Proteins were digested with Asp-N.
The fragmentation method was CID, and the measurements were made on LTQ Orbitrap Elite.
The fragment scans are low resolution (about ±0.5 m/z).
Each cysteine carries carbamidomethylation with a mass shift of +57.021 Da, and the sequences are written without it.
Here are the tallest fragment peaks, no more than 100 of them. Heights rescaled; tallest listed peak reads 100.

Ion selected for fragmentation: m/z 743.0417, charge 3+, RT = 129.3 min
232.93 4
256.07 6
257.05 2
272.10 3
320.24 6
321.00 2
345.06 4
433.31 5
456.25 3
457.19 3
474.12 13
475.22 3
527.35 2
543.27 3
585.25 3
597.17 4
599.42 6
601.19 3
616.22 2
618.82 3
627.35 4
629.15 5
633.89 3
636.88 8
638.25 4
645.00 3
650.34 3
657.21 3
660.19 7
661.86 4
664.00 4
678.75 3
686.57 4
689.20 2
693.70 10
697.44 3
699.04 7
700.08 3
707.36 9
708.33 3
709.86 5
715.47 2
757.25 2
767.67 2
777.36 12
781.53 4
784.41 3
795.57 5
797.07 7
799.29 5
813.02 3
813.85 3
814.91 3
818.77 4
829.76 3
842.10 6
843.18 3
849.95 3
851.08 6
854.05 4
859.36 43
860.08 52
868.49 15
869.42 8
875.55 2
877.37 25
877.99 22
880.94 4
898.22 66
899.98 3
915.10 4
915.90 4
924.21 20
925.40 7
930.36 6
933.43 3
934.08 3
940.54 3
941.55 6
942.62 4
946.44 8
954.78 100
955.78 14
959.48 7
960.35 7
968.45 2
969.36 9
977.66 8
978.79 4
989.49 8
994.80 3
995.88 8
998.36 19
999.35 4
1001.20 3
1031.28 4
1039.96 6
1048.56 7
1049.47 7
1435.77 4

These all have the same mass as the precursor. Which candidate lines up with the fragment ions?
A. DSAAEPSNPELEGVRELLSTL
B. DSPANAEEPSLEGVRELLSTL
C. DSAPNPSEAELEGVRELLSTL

Option A.

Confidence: high, 99%
Identified fragments: 256.07 (b3-H2O); 320.24 (y3); 345.06 (b4); 433.31 (y4); 474.12 (b5); 475.22 (b5 iso1); 777.36 (b15 2+); 868.49 (y16-H2O 2+); 877.37 (y16 2+); 898.22 (b17 2+); 954.78 (b18 2+); 969.36 (y9-H2O or y18-NH3 2+); 977.66 (y18 2+); 998.36 (b10); 999.35 (b10 iso1)